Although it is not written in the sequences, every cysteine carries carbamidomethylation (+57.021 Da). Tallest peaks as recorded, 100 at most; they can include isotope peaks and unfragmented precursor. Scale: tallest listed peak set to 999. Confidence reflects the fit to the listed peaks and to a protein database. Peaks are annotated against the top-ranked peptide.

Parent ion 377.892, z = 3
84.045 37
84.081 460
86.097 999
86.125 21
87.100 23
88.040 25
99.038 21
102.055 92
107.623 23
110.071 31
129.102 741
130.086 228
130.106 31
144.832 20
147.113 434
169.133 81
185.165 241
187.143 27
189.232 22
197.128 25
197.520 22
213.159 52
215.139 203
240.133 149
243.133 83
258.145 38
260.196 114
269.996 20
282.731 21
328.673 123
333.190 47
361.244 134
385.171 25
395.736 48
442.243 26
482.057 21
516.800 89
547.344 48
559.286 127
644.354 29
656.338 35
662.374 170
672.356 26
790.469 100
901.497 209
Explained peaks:
147.113  y1+
260.196  y2+
361.244  y3+
547.344  y5+
662.374  y6+
790.469  y7+
395.736  y7++
516.800  y9++
213.159  b2+
672.356  b6+
129.102  y1-H2O+
130.086  y1-NH3+
644.354  y6-H2O+
901.497  y8-H2O+
185.165  a2+
187.143  int TL-CO
197.128  int TL-H2O
215.139  int TL
240.133  int EK-H2O
243.133  int LE
258.145  int EK
84.045  imm E-H2O
84.081  imm K-NH3
86.097  imm L/I
88.040  imm D
102.055  imm E
87.100  imm L/I M+1
130.106  y1-H2O+ M+1
Leading candidate: VLEKDSVTLK
P(correct): 0.99
Other contenders: none close
Formula: C50H90N12O17
Theoretical neutral mass: 1130.6547 Da
Intensity explained: 88%
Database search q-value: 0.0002
Precursor neutral mass: 1130.654 Da

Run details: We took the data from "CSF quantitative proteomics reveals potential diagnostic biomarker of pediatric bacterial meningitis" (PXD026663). Source organism: Homo sapiens. Sample details: material: cerebrospinal fluid. Peptides were produced with trypsin as the protease. Note that the instrument was Q Exactive. Where isotope peaks gave a fragment's charge, it was converted to its singly charged m/z.